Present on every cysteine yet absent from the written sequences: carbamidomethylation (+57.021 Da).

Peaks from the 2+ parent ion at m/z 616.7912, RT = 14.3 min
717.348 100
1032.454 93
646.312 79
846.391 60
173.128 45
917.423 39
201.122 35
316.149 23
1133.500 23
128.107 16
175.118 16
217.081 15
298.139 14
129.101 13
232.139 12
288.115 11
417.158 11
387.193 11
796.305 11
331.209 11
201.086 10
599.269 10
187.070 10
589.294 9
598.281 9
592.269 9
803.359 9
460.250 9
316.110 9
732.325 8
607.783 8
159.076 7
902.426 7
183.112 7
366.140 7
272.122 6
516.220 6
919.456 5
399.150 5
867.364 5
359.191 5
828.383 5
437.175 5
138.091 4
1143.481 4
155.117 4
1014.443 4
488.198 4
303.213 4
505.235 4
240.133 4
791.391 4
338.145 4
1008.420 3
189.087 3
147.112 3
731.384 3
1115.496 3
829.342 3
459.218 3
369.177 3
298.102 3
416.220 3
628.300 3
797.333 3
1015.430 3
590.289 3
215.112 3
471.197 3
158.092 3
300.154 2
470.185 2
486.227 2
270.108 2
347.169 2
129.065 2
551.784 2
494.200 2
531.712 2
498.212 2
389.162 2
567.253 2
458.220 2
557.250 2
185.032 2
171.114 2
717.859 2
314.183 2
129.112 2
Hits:
1. VTDAEAGEEVGR (0.99)
Modified residues: none
Calculated monoisotopic mass: 1231.5681 Da
Mass error: -0.2 ppm
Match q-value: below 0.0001
Protein: 26S proteasome non-ATPase regulatory subunit 5 (CELE_F35G12.12, Q20058)
Position in protein: 129-140
Taxon: Caenorhabditis elegans
Observed mass: 1231.568 Da
Fragment annotation: int AG 129.065, immonium R 129.112, y1-NH3 158.092, int DA-CO 159.076, a2 173.128, y1 175.118, b2-H2O 183.112, int DA 187.070, int TD-CO 189.087, int AE 201.086, b2 201.122, y2-NH3 215.112, int TD 217.081, y2 232.139, int TDA-H2O 270.108, int AEA 272.122, int TDA 288.115, int DAE-H2O 298.102, b3-H2O 298.139, y3-NH3 314.183, int DAE 316.110, b3 316.149, y3 331.209, b4-H2O 369.177, int TDAE 417.158, y9²⁺ 459.218, y4 460.250, b5-H2O 498.212, y11²⁺ 567.253, y5 589.294, p-H2O²⁺ 607.783, y6-H2O 628.300, y6 646.312, y7 717.348, y8-H2O 828.383, y8 846.391, y9 917.423, y10-H2O 1014.443, y10-NH3 1015.430, y10 1032.454, y11-H2O 1115.496, y11 1133.500

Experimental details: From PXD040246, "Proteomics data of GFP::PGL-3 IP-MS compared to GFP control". Source species: Caenorhabditis elegans. Recorded for this sample: material: embryos; treatment: heat stress (26 °C); extract: GFP-Trap immunoprecipitation. Enzyme used for proteolysis: trypsin. Spectra were recorded on Orbitrap Exploris 480 using HCD fragmentation.